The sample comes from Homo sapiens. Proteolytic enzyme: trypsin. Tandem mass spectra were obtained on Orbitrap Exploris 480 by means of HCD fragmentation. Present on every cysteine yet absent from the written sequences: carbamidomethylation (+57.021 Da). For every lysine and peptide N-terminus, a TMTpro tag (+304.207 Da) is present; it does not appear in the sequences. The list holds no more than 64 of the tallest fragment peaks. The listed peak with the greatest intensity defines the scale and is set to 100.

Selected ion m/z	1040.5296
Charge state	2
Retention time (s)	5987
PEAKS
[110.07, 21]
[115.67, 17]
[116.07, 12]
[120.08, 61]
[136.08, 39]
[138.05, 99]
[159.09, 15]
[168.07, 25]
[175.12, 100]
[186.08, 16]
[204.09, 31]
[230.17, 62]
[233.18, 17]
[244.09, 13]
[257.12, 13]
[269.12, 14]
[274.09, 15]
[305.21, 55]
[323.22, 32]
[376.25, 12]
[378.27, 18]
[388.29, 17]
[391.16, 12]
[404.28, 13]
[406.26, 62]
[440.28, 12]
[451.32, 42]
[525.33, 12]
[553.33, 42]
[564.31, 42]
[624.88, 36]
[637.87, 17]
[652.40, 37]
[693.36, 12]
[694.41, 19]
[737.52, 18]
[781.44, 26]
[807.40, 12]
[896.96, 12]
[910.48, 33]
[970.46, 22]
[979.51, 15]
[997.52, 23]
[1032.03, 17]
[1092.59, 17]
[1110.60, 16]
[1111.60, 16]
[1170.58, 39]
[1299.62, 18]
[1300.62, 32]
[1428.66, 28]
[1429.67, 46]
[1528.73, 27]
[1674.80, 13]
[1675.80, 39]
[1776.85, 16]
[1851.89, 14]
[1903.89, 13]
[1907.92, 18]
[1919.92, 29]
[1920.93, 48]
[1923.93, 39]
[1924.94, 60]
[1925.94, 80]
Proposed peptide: TFVEESIYNEFLER
Estimated confidence: 0.99
Other contenders: none in contention
Error: -1.9 ppm
Share of listed intensity explained: 45%
Taxon: Homo sapiens
Observed mass: 2079.045 Da
Assigned peaks:
175.12 → y1 +R
564.31 → y4 +FLE
693.36 → y5 +E
807.40 → y6 +N
970.46 → y7 +Y
1170.58 → y9 +SI
1299.62 → y10 +E
1428.66 → y11 +E
1674.80 → y13 +FV
406.26 → b1 +T
553.33 → b2 +F
652.40 → b3 +V
781.44 → b4 +E
910.48 → b5 +E
997.52 → b6 +S
1110.60 → b7 +I
979.51 → b6-H2O
1092.59 → b7-H2O
378.27 → a1
525.33 → a2
1032.03 → precursor-NH3²⁺
391.16 → NEF internal
120.08 → immonium F
136.08 → immonium Y
305.21 → tag ion
1111.60 → b7 isotope
1429.67 → y11 isotope